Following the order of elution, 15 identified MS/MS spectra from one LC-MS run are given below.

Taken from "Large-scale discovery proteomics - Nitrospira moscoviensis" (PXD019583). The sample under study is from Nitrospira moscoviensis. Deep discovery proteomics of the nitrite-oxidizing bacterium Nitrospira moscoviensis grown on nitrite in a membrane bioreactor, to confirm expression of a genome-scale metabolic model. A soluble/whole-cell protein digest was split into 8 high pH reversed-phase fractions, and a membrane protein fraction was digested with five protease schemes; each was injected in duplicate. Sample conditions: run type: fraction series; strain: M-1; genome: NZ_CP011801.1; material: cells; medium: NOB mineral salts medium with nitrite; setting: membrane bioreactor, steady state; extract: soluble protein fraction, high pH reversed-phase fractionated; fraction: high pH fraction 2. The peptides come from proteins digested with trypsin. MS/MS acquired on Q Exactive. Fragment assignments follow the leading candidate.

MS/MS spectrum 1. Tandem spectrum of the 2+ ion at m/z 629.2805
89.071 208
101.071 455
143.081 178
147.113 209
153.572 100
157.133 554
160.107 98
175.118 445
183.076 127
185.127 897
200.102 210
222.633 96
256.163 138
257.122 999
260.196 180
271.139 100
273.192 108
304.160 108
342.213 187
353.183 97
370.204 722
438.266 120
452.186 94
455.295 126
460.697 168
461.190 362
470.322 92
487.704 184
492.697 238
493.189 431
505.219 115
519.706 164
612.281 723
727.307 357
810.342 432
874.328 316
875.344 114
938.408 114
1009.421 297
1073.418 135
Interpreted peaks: 175.118 = y1 +R | 304.160 = y2 +E | 612.281 = y6 | 727.307 = y7 +D | 185.127 = b2 +IA | 256.163 = b3 +A | 810.342 = y8-CH4SO | 938.408 = y9-CH4SO | 492.697 = y9-H2O^2+ | 493.189 = y9-NH3^2+ | 157.133 = a2 | 271.139 = internal AAQ | 101.071 = Imm-Q
Matches:
1. IAAQM(ox)DGGGHER - near certain, 99%
Precursor mass error: -8.2 ppm
Neutral mass: 1256.546 Da
Order taken from the database: I1-A2, Q4-M5, G7-H10

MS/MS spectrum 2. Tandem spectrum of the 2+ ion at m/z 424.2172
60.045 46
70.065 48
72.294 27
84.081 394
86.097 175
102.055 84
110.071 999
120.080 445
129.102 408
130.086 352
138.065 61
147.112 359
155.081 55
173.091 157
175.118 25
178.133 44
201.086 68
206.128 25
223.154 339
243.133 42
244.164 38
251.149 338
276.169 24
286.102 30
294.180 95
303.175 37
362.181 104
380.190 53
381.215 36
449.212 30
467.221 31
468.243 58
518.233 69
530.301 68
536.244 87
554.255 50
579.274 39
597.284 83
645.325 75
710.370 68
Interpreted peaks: 147.112 = y1 +K | 294.180 = y2 +F | 381.215 = y3 +S | 468.243 = y4 +S | 597.284 = y5 +E | 710.370 = y6 +L | 251.149 = b2 +HL | 380.190 = b3 +E | 467.221 = b4 +S | 554.255 = b5 +S | 129.102 = y1-H2O | 130.086 = y1-NH3 | 276.169 = y2-H2O | 579.274 = y5-H2O | 362.181 = b3-H2O | 449.212 = b4-H2O | 536.244 = b5-H2O | 223.154 = a2 | 243.133 = internal LE | 60.045 = Imm-S | 84.081 = Imm-K-NH3 | 86.097 = Imm-L/I | 102.055 = Imm-E | 110.071 = Imm-H | 120.080 = Imm-F
Matches:
1. HLESSFK - near certain, 99%
Precursor mass error: -4.4 ppm
Neutral mass: 846.420 Da
Order taken from the database: none

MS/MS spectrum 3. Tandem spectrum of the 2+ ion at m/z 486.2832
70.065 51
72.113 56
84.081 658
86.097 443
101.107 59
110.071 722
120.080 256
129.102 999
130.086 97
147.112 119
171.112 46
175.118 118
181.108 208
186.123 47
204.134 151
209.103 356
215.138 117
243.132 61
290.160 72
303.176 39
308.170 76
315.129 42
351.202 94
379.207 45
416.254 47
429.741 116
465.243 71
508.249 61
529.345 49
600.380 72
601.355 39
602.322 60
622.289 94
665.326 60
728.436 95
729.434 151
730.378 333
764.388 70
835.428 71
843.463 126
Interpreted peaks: 175.118 = y1 +R | 529.345 = y5 | 600.380 = y6 +A | 728.436 = y7 +Q | 843.463 = y8 +D | 101.107 = a1 | 84.081 = Imm-K-NH3 | 86.097 = Imm-L/I
Matches:
1. KDQALAAVR - near certain, 99%
Precursor mass error: -4.2 ppm
Neutral mass: 970.552 Da
Order taken from the database: L5-V8
Probably co-isolated: HAVAENFGK (2+, m/z 486.75): 147.112 = y1 | 204.134 = y2 | 209.103 = b2 | 308.170 = b3 | 351.202 = y3 | 379.207 = b4 | 465.243 = y4 | 508.249 = b5 | 622.289 = b6 | 665.326 = y6 | 764.388 = y7 | 835.428 = y8

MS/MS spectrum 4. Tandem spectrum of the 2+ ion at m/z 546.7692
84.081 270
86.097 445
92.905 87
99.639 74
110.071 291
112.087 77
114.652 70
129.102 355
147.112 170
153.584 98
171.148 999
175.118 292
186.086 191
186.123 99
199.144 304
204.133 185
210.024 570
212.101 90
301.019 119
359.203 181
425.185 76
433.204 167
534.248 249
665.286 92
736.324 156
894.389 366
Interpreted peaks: 147.112 = y1 +K | 204.133 = y2 +G | 433.204 = y5 +GGD | 534.248 = y6 +T | 665.286 = y7 +M | 736.324 = y8 +A | 894.389 = y10 +GT | 199.144 = b2 +VV | 129.102 = y1-H2O | 186.123 = y2-H2O | 171.148 = a2 | 84.081 = Imm-K-NH3
Matches:
1. VVGTAMTGGDGK - near certain, 99%
Precursor mass error: -3.9 ppm
Neutral mass: 1091.524 Da
Order taken from the database: G3-T4, G8-D10

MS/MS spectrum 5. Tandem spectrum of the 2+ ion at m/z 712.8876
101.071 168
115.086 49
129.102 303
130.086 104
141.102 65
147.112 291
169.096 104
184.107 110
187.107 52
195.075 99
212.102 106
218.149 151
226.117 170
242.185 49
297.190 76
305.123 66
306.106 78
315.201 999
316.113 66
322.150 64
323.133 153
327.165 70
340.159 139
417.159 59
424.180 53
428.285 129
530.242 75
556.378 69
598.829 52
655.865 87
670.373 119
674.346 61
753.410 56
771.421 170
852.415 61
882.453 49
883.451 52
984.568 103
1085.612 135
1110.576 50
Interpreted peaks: 147.112 = y1 +K | 218.149 = y2 +A | 315.201 = y3 +P | 428.285 = y4 +I | 556.378 = y5 +K | 984.568 = y9 | 1085.612 = y10 +T | 655.865 = y12^2+ +PQ | 212.102 = b2 +NP | 340.159 = b3 +Q | 1110.576 = b10 | 129.102 = y1-H2O | 130.086 = y1-NH3 | 297.190 = y3-H2O | 598.829 = y11-NH3^2+ | 195.075 = b2-NH3 | 322.150 = b3-H2O | 323.133 = b3-NH3 | 424.180 = b4-NH3 | 184.107 = a2 | 141.102 = internal PA-CO | 169.096 = internal PA | 226.117 = internal PQ | 242.185 = internal IK | 316.113 = internal GEE | 327.165 = internal PQT | 417.159 = internal TGEE | 101.071 = Imm-Q
Matches:
1. NPQTGEEIKIPAK - near certain, 99%
Precursor mass error: -4.5 ppm
Neutral mass: 1423.761 Da
Order taken from the database: G5-I8

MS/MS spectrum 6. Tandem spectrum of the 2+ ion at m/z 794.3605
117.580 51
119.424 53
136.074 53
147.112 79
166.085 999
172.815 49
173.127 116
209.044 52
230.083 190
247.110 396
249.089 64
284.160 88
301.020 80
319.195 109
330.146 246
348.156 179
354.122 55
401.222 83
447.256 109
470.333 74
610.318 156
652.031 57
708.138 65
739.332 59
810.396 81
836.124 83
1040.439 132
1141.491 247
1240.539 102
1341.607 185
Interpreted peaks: 147.112 = y1 +K | 319.195 = y3 +TA | 447.256 = y4 +Q | 610.318 = y5 +Y | 810.396 = y7 +EA | 1040.439 = y9 +DD | 1341.607 = y12 +TVT | 247.110 = b2 +VM(ox) | 348.156 = b3 +T | 284.160 = b3-CH4SO | 330.146 = b3-H2O | 249.089 = internal M(ox)T | 136.074 = Imm-Y
Matches:
1. VM(ox)TVTDDEAYQTAK - near certain, 99%
Precursor mass error: -4.4 ppm
Neutral mass: 1586.706 Da
Order taken from the database: V1-M2, V4-T5, E8-A9, T12-A13

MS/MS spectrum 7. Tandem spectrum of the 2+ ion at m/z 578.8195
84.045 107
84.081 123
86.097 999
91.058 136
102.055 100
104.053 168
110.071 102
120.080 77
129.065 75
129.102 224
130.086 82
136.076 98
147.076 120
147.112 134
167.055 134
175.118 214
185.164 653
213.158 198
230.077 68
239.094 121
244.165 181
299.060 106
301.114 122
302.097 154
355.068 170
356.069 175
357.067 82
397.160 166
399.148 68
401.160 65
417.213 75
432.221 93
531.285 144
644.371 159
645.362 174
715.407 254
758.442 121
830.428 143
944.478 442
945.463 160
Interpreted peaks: 175.118 = y1 +R | 432.221 = y3 +QE | 531.285 = y4 +V | 644.371 = y5 +L | 715.407 = y6 +A | 830.428 = y7 +D | 944.478 = y8 +N | 213.158 = b2 +IV | 185.164 = a2 | 230.077 = internal ND | 301.114 = internal NDA | 84.045 = Imm-E-H2O | 86.097 = Imm-L/I | 102.055 = Imm-E
Matches:
1. IVNDALVQER - near certain, 99%
Precursor mass error: -0.3 ppm
Neutral mass: 1155.624 Da
Order taken from the database: I1-V2, Q8-E9

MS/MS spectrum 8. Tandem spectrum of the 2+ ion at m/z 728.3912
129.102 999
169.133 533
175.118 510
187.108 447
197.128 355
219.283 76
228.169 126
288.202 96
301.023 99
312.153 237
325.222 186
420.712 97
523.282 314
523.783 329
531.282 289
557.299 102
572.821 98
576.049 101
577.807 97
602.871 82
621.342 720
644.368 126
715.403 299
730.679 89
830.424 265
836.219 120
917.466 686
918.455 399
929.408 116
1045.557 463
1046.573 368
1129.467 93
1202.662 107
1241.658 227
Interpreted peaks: 175.118 = y1 +R | 531.282 = y5 | 644.368 = y6 +I | 715.403 = y7 +A | 830.424 = y8 +D | 917.466 = y9 +S | 1045.557 = y10 +K | 523.282 = y10^2+ | 572.821 = y11^2+ +V | 621.342 = y12^2+ +P | 312.153 = b3 +DVP | 187.108 = a2 | 169.133 = internal VP-CO | 197.128 = internal VP | 228.169 = internal VK | 325.222 = internal PVK | 523.783 = y10^2+ isotope
Matches:
1. DVPVKSDAIGEVAR - near certain, 99%
Precursor mass error: -3.5 ppm
Neutral mass: 1454.768 Da
Order taken from the database: D1-V2, G10-A13

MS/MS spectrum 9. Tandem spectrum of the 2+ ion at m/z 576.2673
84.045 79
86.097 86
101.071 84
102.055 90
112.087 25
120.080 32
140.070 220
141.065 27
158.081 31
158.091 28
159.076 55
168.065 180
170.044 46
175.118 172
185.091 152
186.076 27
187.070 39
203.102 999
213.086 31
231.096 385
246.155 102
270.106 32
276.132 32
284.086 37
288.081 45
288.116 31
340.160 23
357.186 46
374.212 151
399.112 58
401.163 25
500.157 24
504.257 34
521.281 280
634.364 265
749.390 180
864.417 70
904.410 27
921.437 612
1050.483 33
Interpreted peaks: 175.118 = y1 +R | 246.155 = y2 +A | 374.212 = y3 +Q | 521.281 = y4 +F | 634.364 = y5 +L | 749.390 = y6 +D | 864.417 = y7 +D | 921.437 = y8 +G | 1050.483 = y9 +E | 231.096 = b2 +TE | 288.116 = b3 +G | 158.091 = y1-NH3 | 357.186 = y3-NH3 | 504.257 = y4-NH3 | 904.410 = y8-NH3 | 213.086 = b2-H2O | 270.106 = b3-H2O | 500.157 = b5-H2O | 203.102 = a2 | 159.076 = internal EG-CO | 187.070 = internal EG | 276.132 = internal FQ | 288.081 = internal GDD | 401.163 = internal GDDL | 84.045 = Imm-E-H2O | 86.097 = Imm-L/I | 101.071 = Imm-Q | 102.055 = Imm-E | 112.087 = Imm-R-NH3 | 120.080 = Imm-F
Matches:
1. TEGDDLFQAR - near certain, 99%
Precursor mass error: -4.7 ppm
Neutral mass: 1150.520 Da
Order taken from the database: none

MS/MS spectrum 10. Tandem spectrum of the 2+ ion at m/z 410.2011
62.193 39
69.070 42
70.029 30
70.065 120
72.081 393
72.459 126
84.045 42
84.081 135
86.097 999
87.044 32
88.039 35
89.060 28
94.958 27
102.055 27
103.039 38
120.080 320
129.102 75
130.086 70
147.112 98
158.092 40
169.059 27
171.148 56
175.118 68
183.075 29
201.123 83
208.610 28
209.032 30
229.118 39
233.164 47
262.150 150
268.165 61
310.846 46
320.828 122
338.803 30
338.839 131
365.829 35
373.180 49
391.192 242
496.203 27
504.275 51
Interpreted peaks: 175.118 = y1 +R | 262.150 = y2 +S | 391.192 = y3 +E | 504.275 = y4 +I | 169.059 = b2 +(pyro)-QG | 158.092 = y1-NH3 | 373.180 = y3-H2O | 84.045 = a1 | 86.097 = Imm-L/I | 102.055 = Imm-E | 120.080 = Imm-F
Matches:
1. (pyro)-QGFIESR - near certain, 99%
Precursor mass error: -5.6 ppm
Neutral mass: 818.388 Da
Order taken from the database: Q1-G2

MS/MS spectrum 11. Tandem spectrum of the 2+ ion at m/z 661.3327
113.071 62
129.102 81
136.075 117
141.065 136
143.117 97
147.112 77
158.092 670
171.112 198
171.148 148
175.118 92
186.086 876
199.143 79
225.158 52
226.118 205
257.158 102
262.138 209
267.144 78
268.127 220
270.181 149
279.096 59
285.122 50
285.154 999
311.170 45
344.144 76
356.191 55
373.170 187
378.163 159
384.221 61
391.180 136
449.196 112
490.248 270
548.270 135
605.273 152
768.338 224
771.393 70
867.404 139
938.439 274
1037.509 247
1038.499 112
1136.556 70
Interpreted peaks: 147.112 = y1 +K | 262.138 = y2 +D | 391.180 = y3 +E | 490.248 = y4 +V | 605.273 = y5 +D | 768.338 = y6 +Y | 867.404 = y7 +V | 938.439 = y8 +A | 1037.509 = y9 +V | 186.086 = b2 +NA | 285.154 = b3 +V | 384.221 = b4 +V | 129.102 = y1-H2O | 373.170 = y3-H2O | 267.144 = b3-H2O | 268.127 = b3-NH3 | 158.092 = a2 | 257.158 = a3 | 143.117 = internal AV-CO | 171.112 = internal AV | 171.148 = internal VV-CO | 199.143 = internal VV | 270.181 = internal AVV | 279.096 = internal YD | 344.144 = internal DVE | 378.163 = internal VYD | 136.075 = Imm-Y
Matches:
1. NAVVAVYDVEDK - near certain, 99%
Precursor mass error: -4.0 ppm
Neutral mass: 1320.651 Da
Order taken from the database: N1-A2

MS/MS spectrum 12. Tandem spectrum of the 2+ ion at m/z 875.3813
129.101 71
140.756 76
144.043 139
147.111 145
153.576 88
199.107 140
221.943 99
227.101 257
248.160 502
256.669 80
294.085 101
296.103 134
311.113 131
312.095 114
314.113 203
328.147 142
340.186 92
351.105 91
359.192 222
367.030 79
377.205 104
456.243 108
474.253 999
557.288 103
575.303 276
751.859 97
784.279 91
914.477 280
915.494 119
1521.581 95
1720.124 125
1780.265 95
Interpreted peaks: 147.111 = y1 +K | 248.160 = y2 +T | 377.205 = y3 +E | 474.253 = y4 +P | 575.303 = y5 +T | 914.477 = y8 +PEL | 129.101 = y1-H2O | 359.192 = y3-H2O | 456.243 = y4-H2O | 557.288 = y5-H2O | 199.107 = internal TP | 227.101 = internal PE | 328.147 = internal TPE | 340.186 = internal PEL
Matches:
1. QWM(ox)DDGSPELTPETK - very likely, 85%
Precursor mass error: -4.7 ppm
Neutral mass: 1748.748 Da
Order taken from the database: Q1-S7, P8-L10

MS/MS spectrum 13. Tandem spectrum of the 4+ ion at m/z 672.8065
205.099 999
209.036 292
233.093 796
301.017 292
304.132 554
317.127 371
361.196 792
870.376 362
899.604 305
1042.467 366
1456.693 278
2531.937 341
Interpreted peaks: 361.196 = y2 +WR | 205.099 = y4^3+ +HD | 870.376 = y7 +AGE | 1042.467 = y9 +TA | 233.093 = b2 +TM | 304.132 = b3 +A | 317.127 = internal MGQ
Matches:
1. TMALMGQMAMTGHTAITAAGEHDWR - very likely, 90%
Precursor mass error: -4.0 ppm
Neutral mass: 2687.197 Da
Order taken from the database: T1-M2, L4-I16, T17-A18, A19-E21, H22-D23, W24-R25

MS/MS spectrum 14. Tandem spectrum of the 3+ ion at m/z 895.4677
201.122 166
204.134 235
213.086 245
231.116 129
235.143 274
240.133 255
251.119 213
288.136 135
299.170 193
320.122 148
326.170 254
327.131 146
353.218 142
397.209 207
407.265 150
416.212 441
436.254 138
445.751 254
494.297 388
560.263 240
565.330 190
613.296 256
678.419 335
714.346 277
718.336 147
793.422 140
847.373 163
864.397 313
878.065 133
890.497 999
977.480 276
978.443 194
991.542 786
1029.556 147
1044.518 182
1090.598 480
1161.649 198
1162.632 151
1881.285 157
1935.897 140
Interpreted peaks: 407.265 = y3 +FIK | 204.134 = y3^2+ | 494.297 = y4 +S | 565.330 = y5 +A | 678.419 = y6 +L | 890.497 = y8 +PD | 445.751 = y8^2+ | 991.542 = y9 +T | 1090.598 = y10 +V | 1161.649 = y11 +A | 240.133 = b2-H2O | 353.218 = b3-H2O | 1029.556 = b9-NH3 | 201.122 = internal VT | 213.086 = internal PD | 231.116 = internal MV | 288.136 = internal MVG | 299.170 = internal IGQ | 320.122 = internal GFD | 326.170 = internal PDL | 397.209 = internal PDLA
Matches:
1. EKIGQLFMVGFDGTAVTPDLASFIK - very likely, 90%
Precursor mass error: -4.4 ppm
Neutral mass: 2683.381 Da
Order taken from the database: E1-T14, P18-D19, F23-K25

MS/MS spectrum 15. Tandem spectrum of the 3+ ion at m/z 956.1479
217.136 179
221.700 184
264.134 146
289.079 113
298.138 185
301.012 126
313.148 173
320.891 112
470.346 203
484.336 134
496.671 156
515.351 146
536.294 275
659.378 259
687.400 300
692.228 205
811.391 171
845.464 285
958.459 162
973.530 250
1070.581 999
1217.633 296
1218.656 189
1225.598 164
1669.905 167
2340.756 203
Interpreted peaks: 515.351 = y5 | 687.400 = y7 +GD | 845.464 = y9 +SA | 973.530 = y11 +GA | 1070.581 = y12 +P | 1217.633 = y13 +F | 659.378 = b6 | 958.459 = b9-NH3 | 217.136 = a2 | 313.148 = internal PGAS
Matches:
1. LMTTLVQGMEMDLSVFPGASAGDLAALK - very likely, 90%
Precursor mass error: -3.7 ppm
Neutral mass: 2865.422 Da
Order taken from the database: L1-V6, Q7-V15, G18-A19, S20-A21, G22-D23, L24-K28